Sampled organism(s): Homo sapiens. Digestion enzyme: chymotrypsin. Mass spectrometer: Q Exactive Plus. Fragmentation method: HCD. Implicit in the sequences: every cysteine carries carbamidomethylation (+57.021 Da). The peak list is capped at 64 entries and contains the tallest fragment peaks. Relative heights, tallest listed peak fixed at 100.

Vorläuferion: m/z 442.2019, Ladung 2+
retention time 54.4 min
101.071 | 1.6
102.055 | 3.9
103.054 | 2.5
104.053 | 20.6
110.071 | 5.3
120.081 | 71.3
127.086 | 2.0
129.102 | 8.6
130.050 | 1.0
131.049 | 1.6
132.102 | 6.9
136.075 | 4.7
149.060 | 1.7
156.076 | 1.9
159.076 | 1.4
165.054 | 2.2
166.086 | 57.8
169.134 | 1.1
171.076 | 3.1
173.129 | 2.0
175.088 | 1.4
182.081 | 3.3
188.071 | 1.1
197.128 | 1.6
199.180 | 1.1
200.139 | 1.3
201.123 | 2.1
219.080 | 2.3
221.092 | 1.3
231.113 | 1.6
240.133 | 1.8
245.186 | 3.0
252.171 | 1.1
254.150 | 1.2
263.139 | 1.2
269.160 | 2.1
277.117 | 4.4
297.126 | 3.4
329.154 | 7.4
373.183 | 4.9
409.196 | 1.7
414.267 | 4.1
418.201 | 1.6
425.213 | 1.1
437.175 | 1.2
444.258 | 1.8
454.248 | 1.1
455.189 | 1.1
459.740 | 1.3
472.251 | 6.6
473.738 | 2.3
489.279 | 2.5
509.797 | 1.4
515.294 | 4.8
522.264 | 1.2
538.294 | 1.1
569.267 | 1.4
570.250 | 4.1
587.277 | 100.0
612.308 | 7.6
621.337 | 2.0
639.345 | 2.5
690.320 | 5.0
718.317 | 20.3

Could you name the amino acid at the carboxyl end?
F, that is, phenylalanine.

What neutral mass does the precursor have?
A neutral mass of 882.389 Da follows from (m/z − 1.00728) × 2.

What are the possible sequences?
{"RSEVDMF": "95%"}

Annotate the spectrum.
102.055 (E immonium); 104.053 (M immonium); 120.081 (F immonium); 166.086 (y1); 297.126 (y2); 373.183 (b3); 444.258 (a4); 472.251 (b4); 569.267 (b5-H2O); 570.250 (b5-NH3); 587.277 (b5); 690.320 (a6); 718.317 (b6)